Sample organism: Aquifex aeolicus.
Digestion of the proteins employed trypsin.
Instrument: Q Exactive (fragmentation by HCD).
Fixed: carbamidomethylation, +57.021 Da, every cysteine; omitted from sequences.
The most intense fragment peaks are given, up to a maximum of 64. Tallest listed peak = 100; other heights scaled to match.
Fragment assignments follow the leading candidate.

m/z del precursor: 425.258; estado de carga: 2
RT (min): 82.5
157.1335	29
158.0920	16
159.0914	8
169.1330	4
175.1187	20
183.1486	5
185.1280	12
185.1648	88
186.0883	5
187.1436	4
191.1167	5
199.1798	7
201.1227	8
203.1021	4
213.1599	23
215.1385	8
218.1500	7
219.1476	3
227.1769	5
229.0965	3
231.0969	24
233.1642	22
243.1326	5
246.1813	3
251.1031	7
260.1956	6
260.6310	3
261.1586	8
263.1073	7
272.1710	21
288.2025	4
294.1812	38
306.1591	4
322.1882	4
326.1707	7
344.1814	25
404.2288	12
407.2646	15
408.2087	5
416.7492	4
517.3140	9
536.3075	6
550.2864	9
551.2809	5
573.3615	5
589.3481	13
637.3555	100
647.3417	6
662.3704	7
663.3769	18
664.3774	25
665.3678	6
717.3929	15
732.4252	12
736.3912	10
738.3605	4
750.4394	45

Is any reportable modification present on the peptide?
No modification to report.

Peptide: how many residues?
Peptide length = 7 residues.

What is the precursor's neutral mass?
A neutral mass of 848.501 Da follows from (m/z − 1.00728) × 2.

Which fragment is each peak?
y2: 294.1812
y3: 407.2646
y4: 536.3075
y5: 637.3555
y6: 750.4394
b2: 213.1599
y6-18: 732.4252
a2: 185.1648
internal-LT-28: 187.1436
internal-TE-28: 203.1021
internal-LT: 215.1385
internal-TE: 231.0969
internal-IF-28: 233.1642
internal-EI: 243.1326
internal-IF: 261.1586
internal-LTE-18: 326.1707
internal-LTE: 344.1814

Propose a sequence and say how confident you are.
VLTEIFK
Certainty: 0.99